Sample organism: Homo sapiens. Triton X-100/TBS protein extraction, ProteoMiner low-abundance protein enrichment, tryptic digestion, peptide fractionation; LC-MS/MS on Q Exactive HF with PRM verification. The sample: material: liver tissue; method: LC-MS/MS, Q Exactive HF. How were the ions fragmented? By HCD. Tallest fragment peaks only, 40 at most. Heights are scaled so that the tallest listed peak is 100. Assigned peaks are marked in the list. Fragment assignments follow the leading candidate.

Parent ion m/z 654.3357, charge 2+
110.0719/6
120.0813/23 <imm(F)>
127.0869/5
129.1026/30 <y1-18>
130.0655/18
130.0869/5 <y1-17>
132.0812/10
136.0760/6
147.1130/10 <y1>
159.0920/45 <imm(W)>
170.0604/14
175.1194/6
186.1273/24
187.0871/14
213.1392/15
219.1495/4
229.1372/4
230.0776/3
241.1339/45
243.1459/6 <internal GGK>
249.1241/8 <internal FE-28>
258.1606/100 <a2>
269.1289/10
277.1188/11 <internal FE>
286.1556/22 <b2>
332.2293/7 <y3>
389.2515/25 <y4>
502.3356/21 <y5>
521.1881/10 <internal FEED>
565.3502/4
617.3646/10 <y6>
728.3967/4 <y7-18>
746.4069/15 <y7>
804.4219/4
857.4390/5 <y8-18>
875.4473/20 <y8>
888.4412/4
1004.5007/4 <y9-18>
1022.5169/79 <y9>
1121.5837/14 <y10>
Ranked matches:
* WVFEEDIGGKK | 99%
PTMs: none | Intensity explained: 71% | Bond coverage: 9 of 10 | Source protein: Glycerol-3-phosphate dehydrogenase [NAD(+)], cytoplasmic (GPD1, P21695) | Location: 39-49 | Organism: Homo sapiens | Residues whose order the peaks leave open: G9-K10